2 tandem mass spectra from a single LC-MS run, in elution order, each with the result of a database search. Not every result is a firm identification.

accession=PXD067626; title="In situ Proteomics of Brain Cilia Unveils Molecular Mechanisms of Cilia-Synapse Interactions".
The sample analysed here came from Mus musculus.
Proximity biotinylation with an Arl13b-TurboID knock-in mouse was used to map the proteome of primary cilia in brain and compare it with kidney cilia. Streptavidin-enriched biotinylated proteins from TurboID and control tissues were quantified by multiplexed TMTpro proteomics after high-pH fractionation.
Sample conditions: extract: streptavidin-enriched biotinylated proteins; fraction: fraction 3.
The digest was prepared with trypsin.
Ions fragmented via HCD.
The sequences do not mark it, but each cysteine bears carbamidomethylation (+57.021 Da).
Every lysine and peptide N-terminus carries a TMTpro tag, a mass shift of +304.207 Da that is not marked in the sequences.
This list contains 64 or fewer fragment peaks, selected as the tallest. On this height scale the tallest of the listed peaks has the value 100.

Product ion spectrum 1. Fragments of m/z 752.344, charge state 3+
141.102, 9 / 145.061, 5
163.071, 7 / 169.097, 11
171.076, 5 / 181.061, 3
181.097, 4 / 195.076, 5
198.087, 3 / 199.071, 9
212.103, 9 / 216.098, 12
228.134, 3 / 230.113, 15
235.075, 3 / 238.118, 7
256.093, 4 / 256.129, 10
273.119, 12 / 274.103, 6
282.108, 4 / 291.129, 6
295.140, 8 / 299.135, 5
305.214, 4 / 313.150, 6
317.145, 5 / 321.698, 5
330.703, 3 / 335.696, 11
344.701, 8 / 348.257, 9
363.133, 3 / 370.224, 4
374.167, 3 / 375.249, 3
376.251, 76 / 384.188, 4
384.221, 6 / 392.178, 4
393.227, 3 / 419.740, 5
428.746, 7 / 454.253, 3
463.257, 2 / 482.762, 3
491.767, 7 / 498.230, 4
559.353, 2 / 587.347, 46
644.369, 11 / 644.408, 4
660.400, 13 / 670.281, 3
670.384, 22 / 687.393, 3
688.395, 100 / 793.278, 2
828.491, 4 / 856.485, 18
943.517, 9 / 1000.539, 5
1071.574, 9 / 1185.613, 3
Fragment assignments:
141.102: internal-PA-CO
145.061: y2-H2O
163.071: y2
169.097: internal-PA
198.087: internal-NT-H2O
212.103: internal-PN
216.098: internal-NT
230.113: internal-QT
235.075: internal-SM(ox)
238.118: internal-PAS-H2O
256.129: internal-PAS
273.119: y3-H2O
274.103: y3-NH3
291.129: y3
295.140: internal-PNT-H2O
299.135: internal-SQT-H2O
305.214: tag ion
313.150: internal-PNT
317.145: internal-SQT
348.257: a1
363.133: internal-M(ox)SQ
374.167: y4-H2O
376.251: b1
384.188: internal-NTPA
392.178: y4
498.230: internal-PASGAN
559.353: a3
587.347: b3
660.400: a4
670.384: b4-H2O
688.395: b4
828.491: a6
856.485: b6
943.517: b7
1000.539: b8
1071.574: b9
1185.613: b10
Proposed sequence: APNTPASGANGDGSM(ox)SQTQSG (confident)
Calculated monoisotopic mass: 2254.0093 Da
Intensity explained: 79%
Bond coverage: 11 of 20
Residues whose order the peaks leave open: P2-N3, P5-A6, G11-Q17, S20-G21

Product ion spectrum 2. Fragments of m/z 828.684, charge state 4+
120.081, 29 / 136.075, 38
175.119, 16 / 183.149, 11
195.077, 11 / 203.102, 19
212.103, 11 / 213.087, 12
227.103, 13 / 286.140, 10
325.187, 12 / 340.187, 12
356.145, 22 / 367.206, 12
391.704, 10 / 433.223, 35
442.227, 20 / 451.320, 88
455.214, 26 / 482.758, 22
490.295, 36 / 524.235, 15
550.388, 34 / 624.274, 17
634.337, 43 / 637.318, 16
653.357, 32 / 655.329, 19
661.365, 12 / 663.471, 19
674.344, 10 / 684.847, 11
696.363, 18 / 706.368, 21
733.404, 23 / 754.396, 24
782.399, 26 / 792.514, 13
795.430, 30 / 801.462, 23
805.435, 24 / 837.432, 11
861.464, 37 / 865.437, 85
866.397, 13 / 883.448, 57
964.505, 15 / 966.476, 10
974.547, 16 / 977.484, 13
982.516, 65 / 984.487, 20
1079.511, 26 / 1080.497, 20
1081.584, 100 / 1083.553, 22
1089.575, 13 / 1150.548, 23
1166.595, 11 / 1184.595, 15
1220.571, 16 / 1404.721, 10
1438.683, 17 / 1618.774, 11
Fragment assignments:
120.081: immonium F
451.320: y1
550.388: y2
663.471: y3
706.368: b4
792.514: y4
805.435: b5
977.484: b7
1220.571: b10
1438.683: b12
Proposed sequence: DATNVGDEGGFAPNILEN(deam)SEALELVK (possible); else DATNVGDEGGFAPN(deam)ILENSEALELVK (unlikely)